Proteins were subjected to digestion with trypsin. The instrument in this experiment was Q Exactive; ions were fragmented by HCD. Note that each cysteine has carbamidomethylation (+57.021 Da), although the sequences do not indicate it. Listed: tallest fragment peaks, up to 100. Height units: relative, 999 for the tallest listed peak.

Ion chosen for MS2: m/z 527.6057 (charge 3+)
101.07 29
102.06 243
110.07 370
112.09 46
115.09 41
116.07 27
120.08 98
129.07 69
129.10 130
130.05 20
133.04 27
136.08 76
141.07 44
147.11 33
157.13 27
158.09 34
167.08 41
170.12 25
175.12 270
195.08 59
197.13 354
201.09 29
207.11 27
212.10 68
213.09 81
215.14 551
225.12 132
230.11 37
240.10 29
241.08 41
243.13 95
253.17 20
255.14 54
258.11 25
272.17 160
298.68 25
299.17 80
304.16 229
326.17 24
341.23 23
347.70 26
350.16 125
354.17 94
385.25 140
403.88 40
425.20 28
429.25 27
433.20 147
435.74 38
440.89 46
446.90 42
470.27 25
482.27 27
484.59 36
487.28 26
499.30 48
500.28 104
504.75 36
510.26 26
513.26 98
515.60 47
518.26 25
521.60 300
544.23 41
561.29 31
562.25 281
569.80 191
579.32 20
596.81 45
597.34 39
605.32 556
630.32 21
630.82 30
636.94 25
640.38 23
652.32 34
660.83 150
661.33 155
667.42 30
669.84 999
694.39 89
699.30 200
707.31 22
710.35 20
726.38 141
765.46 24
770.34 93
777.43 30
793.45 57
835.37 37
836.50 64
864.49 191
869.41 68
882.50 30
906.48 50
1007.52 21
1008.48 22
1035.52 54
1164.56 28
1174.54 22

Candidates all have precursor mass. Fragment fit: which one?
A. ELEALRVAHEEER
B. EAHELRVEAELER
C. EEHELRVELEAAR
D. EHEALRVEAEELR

It's A: ELEALRVAHEEER.

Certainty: 0.99
Fragment assignments:
102.06,a1
110.07,H immonium
112.09,R-NH3 immonium
158.09,y1-NH3
175.12,y1
201.09,int EA
215.14,a2
225.12,b2-H2O
243.13,b2
304.16,y2
341.23,int ALR
347.70,b6-H2O²⁺
350.16,y5²⁺
354.17,b3-H2O
403.88,y10³⁺
425.20,b4-H2O
433.20,y3
446.90,y11³⁺
470.27,int EALR
484.59,y12³⁺
504.75,y8-NH3²⁺
513.26,y8²⁺
521.60,prec-H2O³⁺
544.23,y4-H2O
561.29,y9-NH3²⁺
562.25,y4
569.80,y9²⁺
596.81,y10-NH3²⁺
605.32,y10²⁺
630.32,b11-H2O²⁺
630.82,b11-H2O²⁺ isotope
660.83,y11-H2O²⁺
661.33,y11-NH3²⁺
669.84,y11²⁺
694.39,b6-H2O
699.30,y5
726.38,y12²⁺
770.34,y6
793.45,b7-H2O
864.49,b8-H2O
869.41,y7
882.50,b8
1008.48,y8-NH3